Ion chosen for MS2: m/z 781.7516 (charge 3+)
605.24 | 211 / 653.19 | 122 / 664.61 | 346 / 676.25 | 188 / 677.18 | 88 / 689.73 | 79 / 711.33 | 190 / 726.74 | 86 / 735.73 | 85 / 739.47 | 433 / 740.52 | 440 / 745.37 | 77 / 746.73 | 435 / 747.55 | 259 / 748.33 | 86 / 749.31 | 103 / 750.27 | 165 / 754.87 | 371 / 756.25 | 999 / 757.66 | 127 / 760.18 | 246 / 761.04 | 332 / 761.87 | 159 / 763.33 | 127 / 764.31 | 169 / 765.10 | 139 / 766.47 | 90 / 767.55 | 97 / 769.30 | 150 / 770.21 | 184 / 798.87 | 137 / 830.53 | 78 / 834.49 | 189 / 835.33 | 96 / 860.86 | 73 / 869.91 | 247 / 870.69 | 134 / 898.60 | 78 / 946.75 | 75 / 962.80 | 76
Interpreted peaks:
- y(6), 605.24
- y(7), 676.25
- b(14)^2, 749.31
- b(15)^2, 798.87
- b(16)^2, 834.49
- b(17)^2, 869.91
- b(18)^2, 898.60
- b(14)-H2O^2, 740.52
- b(17)-H2O^2, 860.86
- y(7) isotope, 677.18
Possible identities: {"[Carbamidomethyl]-VAFTGSTEVGHLIQVAAGSSNLK": "20%", "VAFTGSTEVGH[Carbamidomethyl]LIQVAAGSSNLK": "15%", "other": "65%"}

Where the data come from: Digest: trypsin. Fragmented by CID. Fragment masses are of low resolution, good to about 0.5 m/z.